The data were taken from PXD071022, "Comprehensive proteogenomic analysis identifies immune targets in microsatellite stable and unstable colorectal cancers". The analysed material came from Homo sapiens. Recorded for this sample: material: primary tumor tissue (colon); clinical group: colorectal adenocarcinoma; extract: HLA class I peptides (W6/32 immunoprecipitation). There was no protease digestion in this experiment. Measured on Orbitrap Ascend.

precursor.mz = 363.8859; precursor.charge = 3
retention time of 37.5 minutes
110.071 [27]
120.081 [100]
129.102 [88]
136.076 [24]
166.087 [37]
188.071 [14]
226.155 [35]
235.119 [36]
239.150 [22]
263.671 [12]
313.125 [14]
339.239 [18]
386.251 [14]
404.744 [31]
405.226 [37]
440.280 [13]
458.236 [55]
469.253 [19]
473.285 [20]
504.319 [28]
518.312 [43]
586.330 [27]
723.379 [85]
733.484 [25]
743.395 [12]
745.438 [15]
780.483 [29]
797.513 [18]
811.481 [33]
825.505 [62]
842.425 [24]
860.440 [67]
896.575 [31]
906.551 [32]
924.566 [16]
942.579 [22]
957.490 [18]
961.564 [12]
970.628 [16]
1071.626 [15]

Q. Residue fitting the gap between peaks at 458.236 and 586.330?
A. The spacing comes out at 128.094. That corresponds to lysine (K), residue mass 128.095.

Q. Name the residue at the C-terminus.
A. The residue is phenylalanine (F).

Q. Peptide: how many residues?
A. The peptide has 9 residues.

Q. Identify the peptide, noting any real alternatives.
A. VRSDKPKLF (confidence 99%)

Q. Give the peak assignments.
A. 120.081: b2-NH3²⁺, 166.087: y1, 239.150: b2-NH3, 339.239: PKL internal, 458.236: b4, 504.319: y4, 586.330: b5, 811.481: b7, 896.575: a8, 906.551: b8-H2O, 924.566: b8

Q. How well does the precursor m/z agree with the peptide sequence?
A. Error in ppm: +1.5 (calculated m/z 363.8854).